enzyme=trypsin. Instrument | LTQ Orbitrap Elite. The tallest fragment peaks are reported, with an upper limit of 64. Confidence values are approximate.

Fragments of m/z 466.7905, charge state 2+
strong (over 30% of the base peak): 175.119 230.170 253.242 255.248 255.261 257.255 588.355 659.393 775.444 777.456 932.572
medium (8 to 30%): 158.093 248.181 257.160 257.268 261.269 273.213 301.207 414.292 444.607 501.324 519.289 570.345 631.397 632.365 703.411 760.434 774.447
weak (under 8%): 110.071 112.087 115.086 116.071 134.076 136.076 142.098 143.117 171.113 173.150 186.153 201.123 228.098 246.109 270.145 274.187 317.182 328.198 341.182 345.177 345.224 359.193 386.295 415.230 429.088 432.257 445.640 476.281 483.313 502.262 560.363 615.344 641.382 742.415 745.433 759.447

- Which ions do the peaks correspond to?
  {"precursor+": 932.572, "y1+": 175.119, "b4+": 588.355, "b5+": 659.393, "intact tag": 230.170, "b1+": 301.207, "b4-H2O+": 570.345, "b3+": 501.324, "a5+": 631.397, "y2-NH3+": 257.160, "y1-NH3+": 158.093, "b2+": 414.292, "y5+": 519.289, "a1+": 273.213, "b5-H2O+": 641.382, "a4+": 560.363, "y4+": 432.257, "int(SSA-H2O)": 228.098, "immonium R-NH3": 112.087, "int(SSA)": 246.109, "b3-H2O+": 483.313, "y3-NH3+": 328.198, "a2+": 386.295, "y4-NH3+": 415.230, "int(ISSA)": 359.193, "y3+": 345.224, "int(SSAV)": 345.177, "y5-NH3+": 502.262, "y2+": 274.187, "y6-NH3+": 615.344}

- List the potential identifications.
  [TMT6plex]-AISSAVR
Probability correct: 99%
Competing matches: nothing close